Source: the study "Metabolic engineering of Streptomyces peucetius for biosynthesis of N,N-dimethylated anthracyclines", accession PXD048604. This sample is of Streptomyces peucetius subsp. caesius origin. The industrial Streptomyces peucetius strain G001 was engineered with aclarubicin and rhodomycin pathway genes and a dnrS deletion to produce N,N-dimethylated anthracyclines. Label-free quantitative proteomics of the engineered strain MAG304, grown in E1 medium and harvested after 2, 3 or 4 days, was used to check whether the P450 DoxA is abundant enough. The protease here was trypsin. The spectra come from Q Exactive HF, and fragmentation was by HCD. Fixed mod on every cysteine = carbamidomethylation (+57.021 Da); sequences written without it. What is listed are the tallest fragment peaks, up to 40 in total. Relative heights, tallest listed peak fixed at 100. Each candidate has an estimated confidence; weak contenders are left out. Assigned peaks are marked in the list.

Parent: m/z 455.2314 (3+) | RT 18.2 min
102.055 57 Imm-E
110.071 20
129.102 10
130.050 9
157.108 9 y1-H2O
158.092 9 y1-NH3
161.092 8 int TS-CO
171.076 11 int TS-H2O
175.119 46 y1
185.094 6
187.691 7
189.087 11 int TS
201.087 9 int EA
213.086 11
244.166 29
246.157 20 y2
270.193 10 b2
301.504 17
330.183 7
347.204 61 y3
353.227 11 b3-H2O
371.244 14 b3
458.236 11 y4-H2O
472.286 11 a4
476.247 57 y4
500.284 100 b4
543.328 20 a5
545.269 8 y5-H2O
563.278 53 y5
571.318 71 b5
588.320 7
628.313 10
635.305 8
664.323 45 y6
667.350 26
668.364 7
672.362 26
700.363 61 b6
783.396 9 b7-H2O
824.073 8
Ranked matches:
  RLTEAETSETAR	99%
Modifications: none; Bond coverage: 10 of 11; Order taken from the database: R1-L2